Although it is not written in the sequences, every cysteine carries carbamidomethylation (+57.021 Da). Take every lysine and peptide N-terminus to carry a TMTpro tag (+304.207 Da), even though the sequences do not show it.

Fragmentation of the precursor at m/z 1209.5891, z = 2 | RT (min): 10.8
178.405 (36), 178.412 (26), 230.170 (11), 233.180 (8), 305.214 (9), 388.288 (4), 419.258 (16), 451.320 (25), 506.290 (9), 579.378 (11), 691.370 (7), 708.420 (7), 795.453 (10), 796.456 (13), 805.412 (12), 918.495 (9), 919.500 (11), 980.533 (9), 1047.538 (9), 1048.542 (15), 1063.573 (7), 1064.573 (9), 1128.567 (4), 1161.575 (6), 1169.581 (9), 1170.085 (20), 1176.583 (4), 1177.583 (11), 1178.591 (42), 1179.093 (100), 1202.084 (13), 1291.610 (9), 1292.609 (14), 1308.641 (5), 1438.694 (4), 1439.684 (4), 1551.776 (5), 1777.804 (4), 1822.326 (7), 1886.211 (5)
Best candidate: NSGQNLEEDM[Oxidation]GQSEQK
Confidence: secure, 99%
Formula: C85[13C]14H162N24[15N]4O39S
Cleavages seen: 13 of 15
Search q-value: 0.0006
Order taken from the database: G3-Q4, G11-Q12
Fragment annotation: 451.320 y1; 579.378 y2; 708.420 y3; 795.453 y4; 980.533 y6; 419.258 b1; 506.290 b2; 691.370 b4; 805.412 b5; 918.495 b6; 1047.538 b7; 1176.583 b8; 1291.610 b9; 1063.573 y7-CH4SO; 1178.591 y8-CH4SO; 1177.583 precursor-CH4SO++; 305.214 tag ion; 1064.573 y7-CH4SO isotope

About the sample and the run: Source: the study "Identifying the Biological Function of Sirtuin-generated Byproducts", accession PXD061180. Taxon: Homo sapiens. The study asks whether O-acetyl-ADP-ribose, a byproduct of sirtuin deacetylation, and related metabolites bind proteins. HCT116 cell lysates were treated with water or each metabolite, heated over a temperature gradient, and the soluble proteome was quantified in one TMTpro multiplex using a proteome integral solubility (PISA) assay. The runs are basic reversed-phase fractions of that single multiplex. Conditions of this sample: strain: HCT116; material: cell lysate; extract: soluble fraction after 48-58 °C heat gradient; multiplexed treatments: water control, O-acetyl-ADP-ribose, ADP-ribose, nicotinamide, NAD, AMP (1 mM each). Proteolysis was carried out with trypsin. The peptide ions were fragmented by HCD; the mass spectrometer was Orbitrap Fusion Lumos.